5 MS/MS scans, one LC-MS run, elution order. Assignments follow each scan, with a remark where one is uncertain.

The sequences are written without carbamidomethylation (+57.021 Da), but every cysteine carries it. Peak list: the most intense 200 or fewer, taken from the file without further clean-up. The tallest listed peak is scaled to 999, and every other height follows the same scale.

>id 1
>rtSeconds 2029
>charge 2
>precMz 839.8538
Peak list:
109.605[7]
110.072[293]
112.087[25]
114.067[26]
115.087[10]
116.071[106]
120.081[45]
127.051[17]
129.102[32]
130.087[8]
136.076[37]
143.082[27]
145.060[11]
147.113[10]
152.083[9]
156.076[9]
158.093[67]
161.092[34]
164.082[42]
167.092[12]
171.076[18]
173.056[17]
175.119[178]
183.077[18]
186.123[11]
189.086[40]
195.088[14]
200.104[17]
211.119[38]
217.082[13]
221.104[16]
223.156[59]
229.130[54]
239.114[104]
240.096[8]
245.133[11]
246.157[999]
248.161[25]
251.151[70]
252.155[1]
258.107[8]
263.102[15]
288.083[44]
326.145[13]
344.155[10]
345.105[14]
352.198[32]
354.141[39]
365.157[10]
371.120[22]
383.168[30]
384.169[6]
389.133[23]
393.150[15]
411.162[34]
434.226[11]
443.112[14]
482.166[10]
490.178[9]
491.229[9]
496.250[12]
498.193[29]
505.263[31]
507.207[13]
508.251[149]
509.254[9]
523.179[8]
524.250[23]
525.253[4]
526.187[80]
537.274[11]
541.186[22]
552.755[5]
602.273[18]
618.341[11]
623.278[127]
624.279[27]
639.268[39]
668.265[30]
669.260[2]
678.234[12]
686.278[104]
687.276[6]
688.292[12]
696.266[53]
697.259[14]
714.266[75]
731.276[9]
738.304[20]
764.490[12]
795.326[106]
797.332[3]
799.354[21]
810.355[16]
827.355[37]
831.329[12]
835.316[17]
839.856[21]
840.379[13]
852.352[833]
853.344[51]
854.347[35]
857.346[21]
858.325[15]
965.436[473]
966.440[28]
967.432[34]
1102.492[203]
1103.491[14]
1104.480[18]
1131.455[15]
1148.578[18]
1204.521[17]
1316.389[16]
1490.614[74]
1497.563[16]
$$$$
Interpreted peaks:
mz,ion
175.119,y1
246.157,y2
508.251,y4
623.278,y5
738.304,y6
795.326,y7
852.352,y8
965.436,y9
1102.492,y10
602.273,y11++
688.292,y13++
1490.614,y14
189.086,b2
714.266,b7
827.355,b8
158.093,y1-NH3
229.130,y2-NH3
344.155,y3-NH3
491.229,y4-NH3
835.316,y8-NH3
171.076,b2-H2O
696.266,b7-H2O
161.092,a2
686.278,a7
799.354,a8
831.329,p-NH3++
839.856,p++
145.060,int N[+0.9840]G-CO
173.056,int N[+0.9840]G
211.119,int TH-CO
217.082,int TN[+0.9840]
221.104,int TH-H2O
223.156,int HL-CO
239.114,int TH
251.151,int HL
263.102,int DF
288.083,int N[+0.9840]GD
345.105,int GGDD
352.198,int THL
354.141,int DTH
389.133,int TN[+0.9840]GD
411.162,int GDTH
110.072,Imm-H
112.087,Imm-R-NH3
120.081,Imm-F
252.155,int HL M+1
509.254,y4 M+1
624.279,y5 M+1
687.276,a7 M+1
966.440,y9 M+1
1103.491,y10 M+1
Candidate sequences:
- STN[+0.9840]GDTHLGGDDFDAR	0.98
Mods: deamidation on N3; Molecular formula: C67H99N21O30; Share of listed intensity explained: 79%; Cleavages seen: 12 of 15; Residues the ladder does not order: S1-T2, G4-D5, F13-D14

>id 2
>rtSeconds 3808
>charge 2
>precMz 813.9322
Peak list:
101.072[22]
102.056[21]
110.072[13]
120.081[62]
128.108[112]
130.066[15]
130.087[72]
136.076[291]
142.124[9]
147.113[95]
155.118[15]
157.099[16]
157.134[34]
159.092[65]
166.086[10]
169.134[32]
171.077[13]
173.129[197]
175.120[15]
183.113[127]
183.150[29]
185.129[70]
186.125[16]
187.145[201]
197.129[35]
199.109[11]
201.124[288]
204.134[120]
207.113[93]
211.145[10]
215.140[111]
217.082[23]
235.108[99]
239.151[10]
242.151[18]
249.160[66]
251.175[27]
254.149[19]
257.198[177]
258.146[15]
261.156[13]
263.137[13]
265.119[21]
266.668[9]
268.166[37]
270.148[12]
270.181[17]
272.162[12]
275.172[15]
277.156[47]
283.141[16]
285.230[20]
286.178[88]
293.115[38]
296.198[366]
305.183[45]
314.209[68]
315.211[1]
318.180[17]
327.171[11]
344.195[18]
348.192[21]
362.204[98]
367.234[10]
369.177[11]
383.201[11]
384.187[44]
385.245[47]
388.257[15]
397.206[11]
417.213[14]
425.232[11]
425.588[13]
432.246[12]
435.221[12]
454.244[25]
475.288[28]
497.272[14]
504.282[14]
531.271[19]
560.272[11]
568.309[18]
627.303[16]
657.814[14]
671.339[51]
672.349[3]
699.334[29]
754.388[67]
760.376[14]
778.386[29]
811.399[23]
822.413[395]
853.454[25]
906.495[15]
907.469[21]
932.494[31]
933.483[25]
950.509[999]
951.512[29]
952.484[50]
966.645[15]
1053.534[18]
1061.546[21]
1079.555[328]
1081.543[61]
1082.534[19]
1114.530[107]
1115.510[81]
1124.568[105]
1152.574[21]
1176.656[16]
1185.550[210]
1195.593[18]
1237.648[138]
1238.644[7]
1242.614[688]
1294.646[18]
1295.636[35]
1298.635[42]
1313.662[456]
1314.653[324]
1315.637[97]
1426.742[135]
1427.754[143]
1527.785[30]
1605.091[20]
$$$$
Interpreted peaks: no assignments
Candidate sequences: no reliable match

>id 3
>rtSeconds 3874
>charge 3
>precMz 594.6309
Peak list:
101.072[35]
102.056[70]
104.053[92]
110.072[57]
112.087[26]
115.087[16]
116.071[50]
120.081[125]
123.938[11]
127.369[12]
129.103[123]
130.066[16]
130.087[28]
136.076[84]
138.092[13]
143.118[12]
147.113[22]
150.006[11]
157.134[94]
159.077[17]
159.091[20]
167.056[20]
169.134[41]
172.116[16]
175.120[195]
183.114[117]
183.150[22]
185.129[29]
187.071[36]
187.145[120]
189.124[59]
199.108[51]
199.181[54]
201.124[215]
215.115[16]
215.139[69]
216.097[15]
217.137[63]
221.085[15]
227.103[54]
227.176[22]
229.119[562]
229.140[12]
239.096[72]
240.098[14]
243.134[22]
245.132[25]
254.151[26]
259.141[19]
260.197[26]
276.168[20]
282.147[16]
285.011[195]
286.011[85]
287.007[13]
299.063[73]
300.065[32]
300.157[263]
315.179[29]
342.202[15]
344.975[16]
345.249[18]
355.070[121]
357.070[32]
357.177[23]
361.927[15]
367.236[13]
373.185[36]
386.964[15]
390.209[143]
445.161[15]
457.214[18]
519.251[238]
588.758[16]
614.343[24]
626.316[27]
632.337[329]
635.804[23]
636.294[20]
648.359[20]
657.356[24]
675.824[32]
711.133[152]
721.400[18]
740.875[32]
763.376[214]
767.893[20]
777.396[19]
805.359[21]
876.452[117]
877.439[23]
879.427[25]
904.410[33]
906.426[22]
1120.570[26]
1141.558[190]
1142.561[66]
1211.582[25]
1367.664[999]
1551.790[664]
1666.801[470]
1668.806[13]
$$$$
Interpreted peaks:
mz,ion
175.120,y1
276.168,y2
390.209,y3
519.251,y4
632.337,y5
763.376,y6
876.452,y7
777.396,y14++
1668.806,y15
229.119,b2
300.157,b3
906.426,b9
259.141,y2-NH3
373.185,y3-NH3
282.147,b3-H2O
201.124,a2
357.177,int LEN
102.056,Imm-E
104.053,Imm-M
112.087,Imm-R-NH3
Candidate sequences:
- IDALPESGVLMLENTR + an aluminium ion in place of three protons (+23.958 Da) (site open)	0.90

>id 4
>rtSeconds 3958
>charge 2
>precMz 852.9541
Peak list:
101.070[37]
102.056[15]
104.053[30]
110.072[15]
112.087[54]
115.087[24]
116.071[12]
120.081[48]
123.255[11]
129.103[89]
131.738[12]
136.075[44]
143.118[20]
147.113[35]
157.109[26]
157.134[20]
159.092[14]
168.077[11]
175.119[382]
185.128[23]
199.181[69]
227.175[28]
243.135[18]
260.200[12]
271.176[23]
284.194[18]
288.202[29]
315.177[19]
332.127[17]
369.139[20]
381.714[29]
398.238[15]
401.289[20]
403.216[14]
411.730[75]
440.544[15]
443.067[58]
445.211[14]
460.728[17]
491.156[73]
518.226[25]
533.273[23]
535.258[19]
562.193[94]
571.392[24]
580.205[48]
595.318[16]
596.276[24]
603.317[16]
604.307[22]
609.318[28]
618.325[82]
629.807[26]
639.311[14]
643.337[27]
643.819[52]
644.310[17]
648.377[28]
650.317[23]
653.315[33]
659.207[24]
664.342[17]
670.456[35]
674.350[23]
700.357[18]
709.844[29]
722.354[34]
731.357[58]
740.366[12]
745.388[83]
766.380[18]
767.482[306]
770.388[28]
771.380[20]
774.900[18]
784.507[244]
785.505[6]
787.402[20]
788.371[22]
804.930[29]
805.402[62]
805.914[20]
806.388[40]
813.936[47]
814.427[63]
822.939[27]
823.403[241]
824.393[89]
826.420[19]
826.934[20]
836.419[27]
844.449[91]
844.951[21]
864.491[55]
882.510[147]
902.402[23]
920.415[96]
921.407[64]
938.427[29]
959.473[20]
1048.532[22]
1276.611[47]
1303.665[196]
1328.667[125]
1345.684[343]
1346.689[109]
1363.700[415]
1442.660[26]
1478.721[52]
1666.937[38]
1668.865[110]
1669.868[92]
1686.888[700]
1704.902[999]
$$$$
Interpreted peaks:
mz,ion
175.119,y1
288.202,y2
401.289,y3
571.392,y5
670.456,y6
784.507,y7
533.273,y10++
618.325,y12++
1363.700,y13
1478.721,y14
227.175,b2
921.407,b9
157.109,y1-H2O
271.176,y2-NH3
767.482,y7-NH3
460.728,y8-NH3++
609.318,y12-H2O++
1345.684,y13-H2O
731.357,y14-NH3++
787.402,y15-H2O++
199.181,a2
844.449,p-NH3++
1704.902,p
101.070,Imm-Q
112.087,Imm-R-NH3
785.505,y7 M+1
844.951,p-NH3++ M+1
1346.689,y13-H2O M+1
Candidate sequences:
- LLDQGIAGDNVGLLLR, carrying a calcium ion in place of two protons (+37.947 Da) at an undetermined site	0.90

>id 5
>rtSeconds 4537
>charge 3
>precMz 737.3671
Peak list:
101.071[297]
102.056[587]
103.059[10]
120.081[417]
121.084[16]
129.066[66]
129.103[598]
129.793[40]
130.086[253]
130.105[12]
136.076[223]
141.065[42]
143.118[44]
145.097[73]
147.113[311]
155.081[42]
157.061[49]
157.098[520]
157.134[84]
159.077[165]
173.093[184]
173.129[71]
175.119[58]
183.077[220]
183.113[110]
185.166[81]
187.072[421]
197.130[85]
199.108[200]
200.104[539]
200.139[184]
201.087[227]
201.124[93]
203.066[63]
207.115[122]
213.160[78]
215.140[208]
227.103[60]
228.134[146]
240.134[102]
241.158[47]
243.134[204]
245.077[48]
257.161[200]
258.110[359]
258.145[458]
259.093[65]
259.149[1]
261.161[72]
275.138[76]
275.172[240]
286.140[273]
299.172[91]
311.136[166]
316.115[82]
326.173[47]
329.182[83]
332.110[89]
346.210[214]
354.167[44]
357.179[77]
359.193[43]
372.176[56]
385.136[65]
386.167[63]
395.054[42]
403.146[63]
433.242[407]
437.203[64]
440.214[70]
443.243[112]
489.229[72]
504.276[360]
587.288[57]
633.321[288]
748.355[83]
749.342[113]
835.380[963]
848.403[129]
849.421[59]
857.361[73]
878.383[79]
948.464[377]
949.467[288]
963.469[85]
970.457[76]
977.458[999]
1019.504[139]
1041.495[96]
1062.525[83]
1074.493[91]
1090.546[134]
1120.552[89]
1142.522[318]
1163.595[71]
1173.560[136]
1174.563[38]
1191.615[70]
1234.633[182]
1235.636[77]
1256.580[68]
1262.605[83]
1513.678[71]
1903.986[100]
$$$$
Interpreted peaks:
mz,ion
147.113,y1
275.172,y2
346.210,y3
433.242,y4
504.276,y5
633.321,y6
748.355,y7
835.380,y8
948.464,y9
1019.504,y10
1120.552,y11
157.098,b2
286.140,b3
357.179,b4
977.458,b9
1090.546,b10
130.086,y1-NH3
257.161,y2-H2O
329.182,y3-NH3
129.103,a2
258.145,a3
949.467,a9
141.065,int AS-H2O
145.097,int TA-CO
155.081,int TA-H2O
159.077,int AS
173.093,int TA
173.129,int LS-CO
183.077,int EA-H2O
183.113,int LS-H2O
185.166,int VL-CO
187.072,int GE
197.130,int LT-H2O
200.104,int AQ
200.139,int QV-CO
201.087,int EA
201.124,int LS
203.066,int SD
213.160,int VL
215.140,int LT
228.134,int QV
243.134,int EL
245.077,int DE
258.110,int GEA
299.172,int AQV
316.115,int DEA
332.110,int SDE
386.167,int GEAQ
403.146,int SDEA
101.071,Imm-Q
102.056,Imm-E
103.059,Imm-E M+1
130.105,a2 M+1
259.149,a3 M+1
Candidate sequences:
- VGEAQVLEELTALSDEASAQK, carrying a sodium ion in place of a proton (+21.982 Da) at an undetermined site	0.90

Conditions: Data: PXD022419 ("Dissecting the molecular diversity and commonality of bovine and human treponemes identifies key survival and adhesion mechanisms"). Recorded for this sample: material: cell pellet. Cleavage enzyme: trypsin. Acquisition was done on Q Exactive.